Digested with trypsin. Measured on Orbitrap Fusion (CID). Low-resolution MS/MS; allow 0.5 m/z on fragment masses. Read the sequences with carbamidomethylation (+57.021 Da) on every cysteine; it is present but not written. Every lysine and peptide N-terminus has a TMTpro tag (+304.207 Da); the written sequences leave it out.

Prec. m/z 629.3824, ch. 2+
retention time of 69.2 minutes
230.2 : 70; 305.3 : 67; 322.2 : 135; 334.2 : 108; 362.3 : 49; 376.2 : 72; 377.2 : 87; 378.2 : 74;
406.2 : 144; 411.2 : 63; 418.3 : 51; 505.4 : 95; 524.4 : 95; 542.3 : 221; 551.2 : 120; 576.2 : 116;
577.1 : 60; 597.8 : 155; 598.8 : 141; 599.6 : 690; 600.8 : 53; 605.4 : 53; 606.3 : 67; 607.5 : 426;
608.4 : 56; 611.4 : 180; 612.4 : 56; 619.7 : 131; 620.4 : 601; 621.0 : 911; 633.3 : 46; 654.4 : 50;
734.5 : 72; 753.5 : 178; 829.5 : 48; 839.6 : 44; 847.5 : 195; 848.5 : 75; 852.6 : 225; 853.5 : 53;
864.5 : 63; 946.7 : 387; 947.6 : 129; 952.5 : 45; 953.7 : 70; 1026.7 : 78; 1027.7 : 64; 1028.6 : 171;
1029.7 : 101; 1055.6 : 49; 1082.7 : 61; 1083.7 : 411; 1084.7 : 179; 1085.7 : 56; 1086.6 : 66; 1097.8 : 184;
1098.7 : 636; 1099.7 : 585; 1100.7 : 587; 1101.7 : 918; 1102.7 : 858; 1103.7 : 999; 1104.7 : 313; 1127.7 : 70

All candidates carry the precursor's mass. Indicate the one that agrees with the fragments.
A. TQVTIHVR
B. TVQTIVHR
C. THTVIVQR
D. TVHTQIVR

The answer is B.

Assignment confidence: secure
Peak identities:
ion	m/z
y(3)	411.2
y(4)	524.4
y(6)	753.5
y(6)(2+)	377.2
y(7)	852.6
b(1)	406.2
b(2)	505.4
b(3)	633.3
b(4)	734.5
b(5)	847.5
b(6)	946.7
b(7)	1083.7
b(5)-18	829.5
a(3)	605.4
a(7)	1055.6
prec-18(2+)	620.4
b(5) M+1	848.5
y(7) M+1	853.5
b(6) M+1	947.6
b(7) M+1	1084.7